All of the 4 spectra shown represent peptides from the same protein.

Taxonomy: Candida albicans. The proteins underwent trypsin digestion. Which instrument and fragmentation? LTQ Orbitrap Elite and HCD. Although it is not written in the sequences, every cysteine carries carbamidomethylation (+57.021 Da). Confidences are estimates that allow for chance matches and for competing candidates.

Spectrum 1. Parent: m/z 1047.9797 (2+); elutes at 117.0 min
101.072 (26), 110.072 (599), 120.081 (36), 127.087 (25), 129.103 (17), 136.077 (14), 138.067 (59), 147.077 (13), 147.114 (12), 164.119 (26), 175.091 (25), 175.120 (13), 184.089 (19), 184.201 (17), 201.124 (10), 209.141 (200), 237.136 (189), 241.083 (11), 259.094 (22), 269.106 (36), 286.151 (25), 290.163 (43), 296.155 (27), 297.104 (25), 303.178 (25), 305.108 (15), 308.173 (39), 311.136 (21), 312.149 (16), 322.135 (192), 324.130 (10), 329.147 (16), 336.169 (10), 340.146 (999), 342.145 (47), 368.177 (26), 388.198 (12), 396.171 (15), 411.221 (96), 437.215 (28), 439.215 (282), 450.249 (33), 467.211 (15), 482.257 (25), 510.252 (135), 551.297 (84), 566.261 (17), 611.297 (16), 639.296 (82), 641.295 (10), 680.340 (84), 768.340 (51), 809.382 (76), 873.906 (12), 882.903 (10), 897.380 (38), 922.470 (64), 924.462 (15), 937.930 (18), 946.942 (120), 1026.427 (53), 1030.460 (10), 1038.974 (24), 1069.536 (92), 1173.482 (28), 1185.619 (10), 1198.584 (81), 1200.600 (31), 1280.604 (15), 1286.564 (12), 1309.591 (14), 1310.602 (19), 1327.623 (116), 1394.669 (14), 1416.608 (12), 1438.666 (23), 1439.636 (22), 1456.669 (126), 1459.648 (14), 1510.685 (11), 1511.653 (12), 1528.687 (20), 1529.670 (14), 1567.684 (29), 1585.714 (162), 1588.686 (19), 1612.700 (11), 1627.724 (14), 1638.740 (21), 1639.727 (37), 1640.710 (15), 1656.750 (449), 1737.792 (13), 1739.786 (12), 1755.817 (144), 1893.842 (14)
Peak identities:
147.08  y1 +Q
303.18  y2 +R
450.25  y3 +F
551.30  y4 +T
680.34  y5 +E
809.38  y6 +E
922.47  y7 +L
1069.54  y8 +F
1198.58  y9 +E
1327.62  y10 +E
1456.67  y11 +E
1585.71  y12 +E
1656.75  y13 +A
1755.82  y14 +V
946.94  y15(2+) +H
340.15  b3 +AMH
439.22  b4 +V
510.25  b5 +A
639.30  b6 +E
768.34  b7 +E
897.38  b8 +E
1026.43  b9 +E
286.15  y2-NH3
1310.60  y10-NH3
1438.67  y11-H2O
1439.64  y11-NH3
1638.74  y13-H2O
1639.73  y13-NH3
1737.79  y14-H2O
937.93  y15-H2O(2+)
322.14  b3-H2O
175.09  a2
312.15  a3
411.22  a4
482.26  a5
611.30  a6
1038.97  prec-H2O(2+)
209.14  internal-HV-CO
237.14  internal-HV
241.08  internal-EE-H2O
259.09  internal-EE
269.11  internal-MH
308.17  internal-HVA
368.18  internal-MHV
437.22  internal-HVAE
101.07  Q immonium
110.07  H immonium
120.08  F immonium
Rank 1: AMHVAEEEEFLEETFRQ
How sure: firm, 99%

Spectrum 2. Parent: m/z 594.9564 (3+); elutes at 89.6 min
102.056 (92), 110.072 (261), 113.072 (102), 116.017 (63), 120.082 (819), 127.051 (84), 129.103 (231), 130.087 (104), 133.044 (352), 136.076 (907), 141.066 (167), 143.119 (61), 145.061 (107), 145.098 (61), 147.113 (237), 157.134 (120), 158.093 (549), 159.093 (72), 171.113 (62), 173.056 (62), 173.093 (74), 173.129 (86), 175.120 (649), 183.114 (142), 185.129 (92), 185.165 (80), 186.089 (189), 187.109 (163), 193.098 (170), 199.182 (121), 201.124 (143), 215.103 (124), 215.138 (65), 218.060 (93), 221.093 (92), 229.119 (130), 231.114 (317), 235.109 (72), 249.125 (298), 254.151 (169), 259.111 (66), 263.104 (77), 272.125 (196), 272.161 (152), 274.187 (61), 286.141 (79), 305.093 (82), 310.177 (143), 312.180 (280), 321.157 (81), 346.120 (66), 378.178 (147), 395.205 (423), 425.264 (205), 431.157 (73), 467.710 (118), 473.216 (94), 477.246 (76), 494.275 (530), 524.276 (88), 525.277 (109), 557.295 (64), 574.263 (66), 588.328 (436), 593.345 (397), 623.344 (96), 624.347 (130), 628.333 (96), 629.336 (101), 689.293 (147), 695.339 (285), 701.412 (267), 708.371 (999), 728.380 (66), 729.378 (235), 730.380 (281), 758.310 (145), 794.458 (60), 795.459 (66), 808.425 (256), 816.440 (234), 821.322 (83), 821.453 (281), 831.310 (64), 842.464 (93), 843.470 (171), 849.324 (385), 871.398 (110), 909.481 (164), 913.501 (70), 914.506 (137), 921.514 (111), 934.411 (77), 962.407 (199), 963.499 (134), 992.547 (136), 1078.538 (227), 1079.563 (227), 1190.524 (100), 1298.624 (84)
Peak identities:
175.12  y1 +R
395.21  y3 +GY
494.28  y4 +V
593.35  y5 +V
708.37  y6 +D
821.45  y7 +I
173.09  b2 +AT
473.22  b4 +YH
574.26  b5 +T
689.29  b6 +D
849.32  b7 +C
962.41  b8 +I
1190.52  b10 +ID
158.09  y1-NH3
321.16  y2-NH3
378.18  y3-NH3
477.25  y4-NH3
831.31  b7-H2O
145.10  a2
934.41  a8
110.07  H immonium
133.04  C(cam) immonium
136.08  Y immonium
Rank 1: ATYHTDCIIDVVGYR
How sure: firm, 99%

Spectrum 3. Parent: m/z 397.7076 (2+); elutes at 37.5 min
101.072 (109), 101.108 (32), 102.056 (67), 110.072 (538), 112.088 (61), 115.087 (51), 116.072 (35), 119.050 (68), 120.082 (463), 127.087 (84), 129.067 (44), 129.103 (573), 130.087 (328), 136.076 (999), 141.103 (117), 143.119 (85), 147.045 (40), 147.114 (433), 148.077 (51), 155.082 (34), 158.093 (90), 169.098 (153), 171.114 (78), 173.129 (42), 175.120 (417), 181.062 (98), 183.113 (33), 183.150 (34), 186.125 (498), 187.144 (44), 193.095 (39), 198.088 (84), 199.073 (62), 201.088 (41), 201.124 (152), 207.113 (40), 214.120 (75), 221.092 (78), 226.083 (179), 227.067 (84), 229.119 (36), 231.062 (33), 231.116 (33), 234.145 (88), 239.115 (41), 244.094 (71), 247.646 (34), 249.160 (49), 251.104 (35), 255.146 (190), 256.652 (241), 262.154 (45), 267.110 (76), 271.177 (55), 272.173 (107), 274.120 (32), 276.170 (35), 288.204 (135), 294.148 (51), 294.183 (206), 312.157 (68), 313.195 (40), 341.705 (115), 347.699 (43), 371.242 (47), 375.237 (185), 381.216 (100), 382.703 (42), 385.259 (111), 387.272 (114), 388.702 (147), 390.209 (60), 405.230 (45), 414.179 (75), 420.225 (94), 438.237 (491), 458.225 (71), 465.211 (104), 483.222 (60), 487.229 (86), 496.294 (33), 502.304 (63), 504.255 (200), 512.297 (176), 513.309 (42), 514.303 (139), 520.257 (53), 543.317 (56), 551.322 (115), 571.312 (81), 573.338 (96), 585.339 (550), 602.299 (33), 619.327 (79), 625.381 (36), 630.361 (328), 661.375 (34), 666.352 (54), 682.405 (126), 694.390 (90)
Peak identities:
147.11  y1 +K
294.18  y2 +F
381.22  y3 +S
438.24  y4 +G
551.32  y5 +I
666.35  y6 +D
244.09  b2 +QD
129.10  y1-H2O
130.09  y1-NH3
276.17  y2-H2O
420.23  y4-H2O
226.08  b2-H2O
227.07  b2-NH3
483.22  b5-H2O
101.07  a1
388.70  prec-H2O(2+)
101.11  K immonium
120.08  F immonium
Rank 1: QDIGSFK
How sure: firm, 99%

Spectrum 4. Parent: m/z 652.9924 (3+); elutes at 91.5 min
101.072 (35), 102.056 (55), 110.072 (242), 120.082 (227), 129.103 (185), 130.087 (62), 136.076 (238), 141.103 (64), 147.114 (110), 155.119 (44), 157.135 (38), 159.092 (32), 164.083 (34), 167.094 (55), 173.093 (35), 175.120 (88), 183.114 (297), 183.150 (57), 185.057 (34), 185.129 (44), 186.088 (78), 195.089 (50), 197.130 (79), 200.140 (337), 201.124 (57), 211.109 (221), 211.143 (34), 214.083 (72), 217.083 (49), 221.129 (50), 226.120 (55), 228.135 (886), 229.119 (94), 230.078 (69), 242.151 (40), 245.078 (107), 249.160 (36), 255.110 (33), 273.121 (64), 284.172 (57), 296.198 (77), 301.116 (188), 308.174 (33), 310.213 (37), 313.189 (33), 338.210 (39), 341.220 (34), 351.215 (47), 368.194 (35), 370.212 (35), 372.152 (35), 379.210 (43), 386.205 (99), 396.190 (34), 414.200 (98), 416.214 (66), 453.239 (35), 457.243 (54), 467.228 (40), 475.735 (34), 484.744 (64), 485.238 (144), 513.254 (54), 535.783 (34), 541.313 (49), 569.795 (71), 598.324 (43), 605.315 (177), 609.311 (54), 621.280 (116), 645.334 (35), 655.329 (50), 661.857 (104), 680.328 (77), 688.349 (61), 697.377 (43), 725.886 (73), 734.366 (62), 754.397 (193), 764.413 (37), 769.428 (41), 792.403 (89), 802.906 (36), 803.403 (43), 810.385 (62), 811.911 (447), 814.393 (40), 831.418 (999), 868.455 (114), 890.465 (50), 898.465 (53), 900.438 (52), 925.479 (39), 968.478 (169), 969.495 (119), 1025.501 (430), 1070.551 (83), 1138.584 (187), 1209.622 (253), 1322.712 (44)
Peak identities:
147.11  y1 +K
284.17  y2 +H
541.31  y4 +KE
769.43  y6 +DI
898.47  y7 +E
969.50  y8 +A
1070.55  y9 +T
535.78  y9(2+)
609.31  y10(2+) +F
688.35  y12(2+) +GT
810.39  y14(2+) +DE
338.21  b3 +[Gln->pyro-Glu]-QLI
453.24  b4 +D
129.10  y1-H2O
130.09  y1-NH3
396.19  y3-NH3
197.13  a2
310.21  a3
101.07  Q immonium
102.06  E immonium
110.07  H immonium
120.08  F immonium
Rank 1: [Gln->pyro-Glu]-QLIDEGTFTAEDIKEHK
How sure: firm, 99%

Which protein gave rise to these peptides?
2-oxoglutarate dehydrogenase, mitochondrial (KGD1, A0A1D8PJ26).

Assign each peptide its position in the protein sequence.
QDIGSFK (377-383), ATYHTDCIIDVVGYR (477-491), QLIDEGTFTAEDIKEHK (525-541), AMHVAEEEEFLEETFRQ (980-996).

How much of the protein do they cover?
Sequence coverage is 6% (56 of 996 residues).